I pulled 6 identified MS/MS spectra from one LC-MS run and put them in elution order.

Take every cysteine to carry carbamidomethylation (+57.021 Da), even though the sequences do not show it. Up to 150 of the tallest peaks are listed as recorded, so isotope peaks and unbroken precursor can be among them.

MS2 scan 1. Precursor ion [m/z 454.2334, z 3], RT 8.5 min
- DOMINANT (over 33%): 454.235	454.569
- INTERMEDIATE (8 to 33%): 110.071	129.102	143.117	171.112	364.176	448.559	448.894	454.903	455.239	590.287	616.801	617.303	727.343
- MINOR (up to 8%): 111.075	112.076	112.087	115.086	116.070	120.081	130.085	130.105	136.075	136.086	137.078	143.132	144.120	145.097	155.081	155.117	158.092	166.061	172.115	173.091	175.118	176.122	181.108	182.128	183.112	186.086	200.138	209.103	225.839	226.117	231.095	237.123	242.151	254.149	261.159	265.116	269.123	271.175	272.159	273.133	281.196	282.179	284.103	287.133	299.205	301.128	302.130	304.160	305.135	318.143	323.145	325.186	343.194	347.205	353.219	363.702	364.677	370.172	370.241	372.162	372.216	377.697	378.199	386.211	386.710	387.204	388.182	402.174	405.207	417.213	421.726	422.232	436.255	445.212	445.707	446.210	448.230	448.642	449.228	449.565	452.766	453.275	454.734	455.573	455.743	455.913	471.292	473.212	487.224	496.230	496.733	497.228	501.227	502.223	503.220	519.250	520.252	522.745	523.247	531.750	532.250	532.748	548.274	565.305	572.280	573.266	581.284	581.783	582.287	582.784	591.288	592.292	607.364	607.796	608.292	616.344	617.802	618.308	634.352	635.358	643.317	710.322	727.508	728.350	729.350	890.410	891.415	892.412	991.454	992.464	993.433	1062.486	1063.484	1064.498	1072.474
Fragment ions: p^3 454.235 | p^3 iso1 454.569 | Imm-H 110.071 | p^3 iso2 454.903 | p-NH3^3 448.559 | y5 590.287 | p-NH3^3 iso1 448.894 | p^3 iso3 455.239 | internal AV-CO 143.117 | y6 727.343 | y11^2 616.801 | internal AV 171.112 | y6^2 364.176 | y11^2 iso1 617.303 | Imm-Y 136.075 | y10^2 581.284 | y1 175.118 | y4 519.250 | p-NH3^3 iso2 449.228 | y5 iso1 591.288 | y9^2 531.750 | y7 890.410 | y6 iso1 728.350 | y10^2 iso1 581.783 | y9 1062.486 | y8 991.454 | y9^2 iso1 532.250 | y6^2 iso1 364.677 | b2-NH3 183.112 | y8^2 496.230 | y11^2 iso2 617.802 | y7 iso1 891.415 | internal HA 209.103 | internal YH 301.128 | y7^2 445.707 | y4 iso1 520.252 | b6 634.352 | Imm-H iso1 111.075 | b7^2 386.211 | y10^2 iso2 582.287 | y9 iso1 1063.484 | internal TY-CO 237.123 | p-NH3^3 iso3 449.565 | y1-NH3 158.092 | y8 iso1 992.464 | b2 200.138 | y2-NH3 287.133 | internal AT 173.091 | b2-H2O 182.128 | y3 405.207 | y5-NH3 573.266 | y8^2 iso1 496.733 | y4-NH3 502.223 | internal VAT 272.159 | p-H2O^3 448.230 | b7^2 iso1 386.710 | y9-H2O^2 522.745 | internal VAT-H2O 254.149 | internal HA-CO 181.108 | y3-NH3 388.182 | y6-NH3 710.322 | y7^2 iso1 446.210 | y11^2 iso3 618.308 | internal YH-CO 273.133 | y5-H2O 572.280 | Imm-R-NH3 112.087 | internal AVAT 343.194 | y2 304.160 | b8^2 421.726 | y9^2 iso2 532.748 | internal ATYH 473.212 | internal AT-CO 145.097 | Imm-Y iso1 137.078 | internal AN 186.086 | b6 iso1 635.358 | internal AV-CO iso1 144.120 | internal TYH 402.174 | y11-NH3^2 608.292 | y5 iso2 592.292 | internal AV iso1 172.115 | y1 iso1 176.122 | internal HAN 323.145 | y7 iso2 892.412 | b7-NH3^2 377.697 | internal YHA 372.162 | b3 299.205 | b6-H2O 616.344 | y8-H2O^2 487.224 | y9-H2O^2 iso1 523.247 | b8^2 iso1 422.232 | b3-NH3 282.179 | y6 iso2 729.350 | internal AT-H2O 155.081 | internal TE 231.095 | b4 370.241 | b3-H2O 281.196 | y11-H2O^2 607.796 | internal TY 265.116 | b5 471.292 | b4-NH3 353.219 | y10^2 iso3 582.784 | b7-NH3^2 iso1 378.199 | internal YH iso1 302.130
Candidate: KAVATYHANTER
Confidence: 99%
Chemical formula: C58H93N19O19
Theoretical neutral mass: 1359.6895 Da

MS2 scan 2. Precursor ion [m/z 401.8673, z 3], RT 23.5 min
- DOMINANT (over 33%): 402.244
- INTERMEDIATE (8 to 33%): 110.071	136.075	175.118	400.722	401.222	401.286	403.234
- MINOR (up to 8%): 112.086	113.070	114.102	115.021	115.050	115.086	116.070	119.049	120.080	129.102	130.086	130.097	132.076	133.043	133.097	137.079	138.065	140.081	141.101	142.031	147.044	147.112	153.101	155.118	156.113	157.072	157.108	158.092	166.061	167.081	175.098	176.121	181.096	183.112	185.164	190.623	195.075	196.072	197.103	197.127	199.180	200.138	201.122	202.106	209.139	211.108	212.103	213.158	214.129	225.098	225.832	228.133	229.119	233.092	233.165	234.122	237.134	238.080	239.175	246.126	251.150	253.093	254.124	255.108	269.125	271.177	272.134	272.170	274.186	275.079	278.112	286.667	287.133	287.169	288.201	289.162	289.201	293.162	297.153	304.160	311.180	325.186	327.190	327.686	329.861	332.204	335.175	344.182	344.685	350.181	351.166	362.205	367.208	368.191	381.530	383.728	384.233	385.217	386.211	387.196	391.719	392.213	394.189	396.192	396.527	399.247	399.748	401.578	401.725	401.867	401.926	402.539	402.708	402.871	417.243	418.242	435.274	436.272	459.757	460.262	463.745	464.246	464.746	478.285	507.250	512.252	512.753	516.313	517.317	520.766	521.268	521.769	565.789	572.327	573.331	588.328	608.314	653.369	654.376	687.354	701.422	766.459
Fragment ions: y1 175.118 | Imm-Y 136.075 | Imm-H 110.071 | y1-NH3 158.092 | y8^2 520.766 | p^3 401.867 | y4 516.313 | y5 653.369 | y8-NH3^2 512.252 | y7^2 463.745 | Imm-R-NH3 112.086 | y3 417.243 | p-NH3^3 396.192 | y8^2 iso1 521.268 | y5^2 327.190 | Imm-Y iso1 137.079 | p-NH3^3 iso1 396.527 | y1 iso1 176.121 | y7^2 iso1 464.246 | y5 iso1 654.376 | y8^2 iso2 521.769 | internal NC 275.079 | internal VI-CO 185.164 | y8-NH3^2 iso1 512.753 | y4 iso1 517.317 | internal HV 237.134 | y1-H2O 157.108 | y2 304.160 | y6^2 383.728 | internal HV-CO 209.139 | y6 766.459 | Imm-C(cam) 133.043 | internal IH 251.150 | b2 278.112 | y2-NH3 287.133 | y7^2 iso2 464.746 | internal VI 213.158
Candidate: YNCIHVIER
Confidence: 99%
Chemical formula: C52H82N16O15S
Theoretical neutral mass: 1202.5866 Da

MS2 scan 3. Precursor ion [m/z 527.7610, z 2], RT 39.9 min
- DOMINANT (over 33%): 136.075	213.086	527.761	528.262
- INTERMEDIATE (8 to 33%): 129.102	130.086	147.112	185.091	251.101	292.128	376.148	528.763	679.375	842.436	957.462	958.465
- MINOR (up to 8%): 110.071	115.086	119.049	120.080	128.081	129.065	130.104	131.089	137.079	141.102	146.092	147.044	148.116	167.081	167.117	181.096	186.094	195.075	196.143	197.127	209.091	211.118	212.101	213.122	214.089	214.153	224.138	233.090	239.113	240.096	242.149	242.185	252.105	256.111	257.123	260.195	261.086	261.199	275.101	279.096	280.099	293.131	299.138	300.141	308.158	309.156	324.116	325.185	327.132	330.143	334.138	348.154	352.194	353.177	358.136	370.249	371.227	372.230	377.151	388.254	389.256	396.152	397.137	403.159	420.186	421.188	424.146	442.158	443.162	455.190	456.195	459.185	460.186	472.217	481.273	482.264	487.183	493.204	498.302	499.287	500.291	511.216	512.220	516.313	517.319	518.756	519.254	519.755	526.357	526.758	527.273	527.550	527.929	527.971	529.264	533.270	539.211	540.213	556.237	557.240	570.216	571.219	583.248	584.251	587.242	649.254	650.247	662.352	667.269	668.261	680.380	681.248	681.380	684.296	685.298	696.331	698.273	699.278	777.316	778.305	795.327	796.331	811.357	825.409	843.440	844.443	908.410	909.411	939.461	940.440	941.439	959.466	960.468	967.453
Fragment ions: p^2 527.761 | p^2 iso1 528.262 | Imm-Y 136.075 | b2 213.086 | a2 185.091 | p^2 iso2 528.763 | y7 957.462 | y6 842.436 | y1 147.112 | y1-NH3 130.086 | b3 376.148 | y1-H2O 129.102 | internal YQ 292.128 | y5 679.375 | internal DY-CO 251.101 | y7 iso1 958.465 | y6 iso1 843.440 | internal QQ 257.123 | internal DY 279.096 | y3-NH3 371.227 | y4-NH3 499.287 | internal YY-CO 299.138 | p^2 iso3 529.264 | y2 260.195 | y4 516.313 | internal YQQ 420.186 | y3 388.254 | y5 iso1 680.380 | b2 iso1 214.089 | a4 511.216 | b4 539.211 | Imm-Y iso1 137.079 | internal DYY 442.158 | p-H2O^2 518.756 | b6 795.327 | b5 667.269 | y7 iso2 959.466 | y4-H2O 498.302 | internal QI-CO 214.153 | internal YYQ 455.190 | p-H2O^2 iso1 519.254 | b3 iso1 377.151 | internal YY 327.132 | internal DYYQ 570.216 | y6 iso2 844.443 | internal YYQQ 583.248 | a2 iso1 186.094 | b7 908.410 | internal YQ iso1 293.131 | internal DY-CO iso1 252.105 | b6 iso1 796.331 | y7-NH3 940.440 | y4-NH3 iso1 500.291 | a3 348.154 | internal QI 242.149 | y4 iso1 517.319 | internal YQQ iso1 421.188 | y3-NH3 iso1 372.230 | b4 iso1 540.213 | y1 iso1 148.116 | p-H2O^2 iso2 519.755 | a4 iso1 512.220 | internal DY iso1 280.099 | b7 iso1 909.411 | internal YY-CO iso1 300.141 | b2-H2O 195.075 | y2-H2O 242.185 | y3 iso1 389.256 | y1-H2O iso1 130.104 | internal YQQI 533.270 | internal DYYQ iso1 571.219 | internal DYY iso1 443.162 | y5 iso2 681.380 | y6-NH3 825.409 | b6-NH3 778.305 | y1-NH3 iso1 131.089 | internal YYQQ iso1 584.251 | y7-NH3 iso1 941.439 | b6-H2O 777.316 | internal YYQ iso1 456.195 | y2 iso1 261.199 | y5-NH3 662.352 | b5-H2O 649.254 | y7 iso3 960.468 | b5-NH3 650.247 | y7-H2O 939.461 | b3-H2O 358.136
Candidate: PDYYQQIK
Confidence: 99%
Chemical formula: C49H71N11O15
Theoretical neutral mass: 1053.5131 Da

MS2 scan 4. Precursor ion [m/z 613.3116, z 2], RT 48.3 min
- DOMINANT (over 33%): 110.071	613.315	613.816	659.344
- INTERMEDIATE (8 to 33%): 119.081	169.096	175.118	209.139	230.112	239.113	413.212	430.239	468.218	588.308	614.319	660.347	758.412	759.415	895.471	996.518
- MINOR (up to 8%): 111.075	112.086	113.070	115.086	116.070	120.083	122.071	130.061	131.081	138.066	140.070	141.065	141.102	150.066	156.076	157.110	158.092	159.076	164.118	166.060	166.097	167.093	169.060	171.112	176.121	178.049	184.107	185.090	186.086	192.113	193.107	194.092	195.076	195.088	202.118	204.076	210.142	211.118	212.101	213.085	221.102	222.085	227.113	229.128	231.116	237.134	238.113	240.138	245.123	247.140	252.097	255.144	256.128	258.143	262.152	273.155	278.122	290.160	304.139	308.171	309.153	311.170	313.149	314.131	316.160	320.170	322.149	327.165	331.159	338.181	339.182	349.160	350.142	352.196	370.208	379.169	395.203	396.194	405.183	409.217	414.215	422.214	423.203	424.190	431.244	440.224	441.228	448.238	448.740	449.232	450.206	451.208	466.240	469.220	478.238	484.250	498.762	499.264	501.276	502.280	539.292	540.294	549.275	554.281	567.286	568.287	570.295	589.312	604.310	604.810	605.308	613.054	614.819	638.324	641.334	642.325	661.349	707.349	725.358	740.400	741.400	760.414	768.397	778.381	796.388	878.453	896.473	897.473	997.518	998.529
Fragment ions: p^2 613.315 | Imm-H 110.071 | p^2 iso1 613.816 | y7 659.344 | y8 758.412 | p^2 iso2 614.319 | internal TH 239.113 | b2 230.112 | y7 iso1 660.347 | y4-NH3 413.212 | y6 588.308 | internal HV-CO 209.139 | y1 175.118 | y8 iso1 759.415 | y9 895.471 | y4 430.239 | y10 996.518 | b4 468.218 | internal AP 169.096 | internal TH-CO 211.118 | y9^2 448.238 | internal HV 237.134 | b5 567.286 | internal AP-CO 141.102 | internal THV 338.181 | y1-NH3 158.092 | y2-NH3 245.123 | y5 501.276 | internal SAP 256.128 | a4 440.224 | y10^2 498.762 | b2-H2O 212.101 | y10 iso1 997.518 | p-H2O^2 604.310 | y9 iso1 896.473 | a2 202.118 | internal TH-H2O 221.102 | b4-H2O 450.206 | b3 331.159 | y6 iso1 589.312 | a5 539.292 | y7 iso2 661.349 | Imm-R-NH3 112.086 | y3-NH3 316.160 | p-H2O^2 iso1 604.810 | y7-H2O 641.334 | b3-H2O 313.149 | p^2 iso3 614.819 | Imm-H iso1 111.075 | y4-NH3 iso1 414.215 | y9^2 iso1 448.740 | y10^2 iso1 499.264 | b2-NH3 213.085 | y8 iso2 760.414 | b5 iso1 568.287 | b6 638.324 | y5-NH3 484.250 | y2 262.152 | internal VA 171.112 | b4 iso1 469.220 | internal HVAS 395.203 | internal AS 159.076 | b5-H2O 549.275 | y4 iso1 431.244 | b2 iso1 231.116 | internal VAS 258.143 | y8-H2O 740.400 | internal ASAP 327.165 | a4 iso1 441.228 | y5 iso1 502.280 | b8 796.388 | internal QTHV 466.240 | internal THV-H2O 320.170 | a8 768.397 | internal HV-CO iso1 210.142 | internal HVA 308.171 | b8-H2O 778.381 | y10 iso2 998.529 | p-H2O^2 iso2 605.308 | internal AS-H2O 141.065 | internal THV iso1 339.182 | internal THVA 409.217 | a5 iso1 540.294 | y9 iso2 897.473 | y11-NH3^2 554.281 | b4-H2O iso1 451.208 | b3-NH3 314.131 | y8-H2O iso1 741.400 | b7-H2O 707.349 | y6-H2O 570.295 | internal AS-CO 131.081 | b7 725.358 | y1 iso1 176.121 | y1-H2O 157.110
Candidate: TQTHVASAPASR
Confidence: 90%
Chemical formula: C50H84N18O18
Theoretical neutral mass: 1224.6211 Da

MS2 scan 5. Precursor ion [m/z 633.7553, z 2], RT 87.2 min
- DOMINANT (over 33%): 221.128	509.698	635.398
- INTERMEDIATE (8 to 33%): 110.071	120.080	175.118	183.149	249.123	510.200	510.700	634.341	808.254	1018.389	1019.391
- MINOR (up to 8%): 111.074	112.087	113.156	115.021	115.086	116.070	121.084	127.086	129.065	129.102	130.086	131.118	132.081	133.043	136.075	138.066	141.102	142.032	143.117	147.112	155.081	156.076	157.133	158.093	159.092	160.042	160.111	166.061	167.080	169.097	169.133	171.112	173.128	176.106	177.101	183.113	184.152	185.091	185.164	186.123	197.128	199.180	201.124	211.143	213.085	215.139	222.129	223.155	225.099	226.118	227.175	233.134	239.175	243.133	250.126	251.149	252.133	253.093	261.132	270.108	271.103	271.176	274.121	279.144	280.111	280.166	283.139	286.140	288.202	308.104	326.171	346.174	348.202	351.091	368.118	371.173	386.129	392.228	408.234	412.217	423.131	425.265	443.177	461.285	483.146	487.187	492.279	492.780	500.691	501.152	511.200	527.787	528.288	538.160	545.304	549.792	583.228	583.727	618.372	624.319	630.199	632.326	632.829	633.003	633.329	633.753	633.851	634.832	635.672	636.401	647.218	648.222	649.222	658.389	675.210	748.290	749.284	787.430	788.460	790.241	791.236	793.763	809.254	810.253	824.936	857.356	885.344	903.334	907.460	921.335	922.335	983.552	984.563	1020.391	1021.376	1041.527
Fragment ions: y8^2 509.698 | a2 221.128 | Imm-H 110.071 | y8^2 iso1 510.200 | y8 1018.389 | internal PL-CO 183.149 | Imm-F 120.080 | y8 iso1 1019.391 | b2 249.123 | y6 808.254 | y8^2 iso2 510.700 | y2 271.103 | internal PL 211.143 | y7 921.335 | a2 iso1 222.129 | y5 648.222 | y8 iso2 1020.391 | y3 386.129 | y2-H2O 253.093 | y6 iso1 809.254 | Imm-C(cam) 133.043 | internal PLC 371.173 | internal CF-CO 280.111 | y7 iso1 922.335 | y4 501.152 | y8^2 iso3 511.200 | internal PLCFDD 748.290 | y3-H2O 368.118 | p^2 633.753 | y6-H2O 790.241 | b2 iso1 250.126 | internal PL-CO iso1 184.152 | y9^2 583.228 | internal LC 274.121 | internal CFD 423.131 | y5 iso1 649.222 | internal CFDD 538.160 | Imm-F iso1 121.084 | y6 iso2 810.253 | y8-H2O^2 500.691 | Imm-H iso1 111.074 | internal CF 308.104 | y7-H2O 903.334 | y9^2 iso1 583.727 | y4-H2O 483.146 | b3 346.174
Candidate: TFPLCFDDHD
Confidence: 99%
Chemical formula: C56H75N13O19S
Theoretical neutral mass: 1265.5023 Da

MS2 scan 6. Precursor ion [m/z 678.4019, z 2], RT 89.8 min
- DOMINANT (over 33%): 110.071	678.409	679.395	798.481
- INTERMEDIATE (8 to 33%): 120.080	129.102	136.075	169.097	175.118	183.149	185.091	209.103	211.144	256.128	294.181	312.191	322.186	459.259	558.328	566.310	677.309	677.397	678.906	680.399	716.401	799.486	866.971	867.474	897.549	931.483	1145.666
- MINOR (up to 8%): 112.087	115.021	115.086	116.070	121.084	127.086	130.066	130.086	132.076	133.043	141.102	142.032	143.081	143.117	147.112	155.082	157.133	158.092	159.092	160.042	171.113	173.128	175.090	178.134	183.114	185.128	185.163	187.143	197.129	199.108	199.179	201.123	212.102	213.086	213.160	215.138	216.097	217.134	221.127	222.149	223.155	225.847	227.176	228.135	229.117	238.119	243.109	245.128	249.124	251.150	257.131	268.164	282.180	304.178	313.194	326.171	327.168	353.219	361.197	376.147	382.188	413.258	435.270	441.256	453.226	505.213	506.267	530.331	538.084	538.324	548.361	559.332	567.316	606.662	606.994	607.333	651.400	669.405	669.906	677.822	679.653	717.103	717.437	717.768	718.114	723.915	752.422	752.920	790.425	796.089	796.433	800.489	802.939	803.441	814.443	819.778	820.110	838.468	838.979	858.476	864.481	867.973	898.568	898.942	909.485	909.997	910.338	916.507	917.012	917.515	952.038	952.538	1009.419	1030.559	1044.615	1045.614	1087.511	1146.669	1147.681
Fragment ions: y8 798.481 | p^2 678.409 | p^2 iso1 678.906 | a2 183.149 | Imm-F 120.080 | y8 iso1 799.486 | y1 175.118 | b2 211.144 | b5 558.328 | y11 1145.666 | b3 312.191 | b3-H2O 294.181 | b4 459.259 | y9 897.549 | y11 iso1 1146.669 | y10 1044.615 | y1-NH3 158.092 | p-H2O^2 669.405 | internal PAI 282.180 | y8 iso2 800.489 | p-H2O^2 iso1 669.906 | b5 iso1 559.332 | internal VPA 268.164 | a5 530.331 | y10 iso1 1045.614 | Imm-R-NH3 112.087 | y11 iso2 1147.681 | Imm-F iso1 121.084 | b3 iso1 313.194 | internal PAIA 353.219
Candidate: PLTFVPAIASAIR
Confidence: 85%
Chemical formula: C64H106N16O16
Theoretical neutral mass: 1354.7973 Da

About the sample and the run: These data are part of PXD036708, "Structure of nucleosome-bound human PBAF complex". The sample is from Homo sapiens. Recorded for this sample: strain: Expi293F; material: purified recombinant PBAF complex bound to acetylated nucleosome; treatment: DSS cross-linking with ADP-BeF3. Digested with trypsin. These are HCD spectra acquired on Q Exactive.